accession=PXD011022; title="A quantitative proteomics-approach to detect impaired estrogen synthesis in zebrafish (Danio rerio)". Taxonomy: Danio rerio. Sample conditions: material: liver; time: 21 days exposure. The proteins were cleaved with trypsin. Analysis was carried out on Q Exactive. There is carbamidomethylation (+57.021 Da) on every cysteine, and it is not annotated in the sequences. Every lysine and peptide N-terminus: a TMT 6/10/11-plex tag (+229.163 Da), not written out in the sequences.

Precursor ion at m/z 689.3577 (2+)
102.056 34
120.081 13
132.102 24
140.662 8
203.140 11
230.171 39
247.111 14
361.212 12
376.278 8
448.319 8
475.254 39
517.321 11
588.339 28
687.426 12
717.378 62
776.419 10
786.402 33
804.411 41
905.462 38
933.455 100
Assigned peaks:
  102.056 imm(E)
  132.102 y_1
  203.140 y_2
  230.171 whole tag
  361.212 b_1
  475.254 b_2
  588.339 b_3
  717.378 b_4
  776.419 a_5
  786.402 b_5-H2O
  804.411 b_5
  905.462 a_6
  933.455 b_6
Match: MNLESEIEAL (confidence 0.99)
Mods: only the fixed ones | Matched intensity: 86% | Bonds covered: 8 of 9 | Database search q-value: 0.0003 | Precursor neutral mass: 1376.701 Da | Specificity: one end was not made by the enzyme | Stretches of unproven order: I7-E8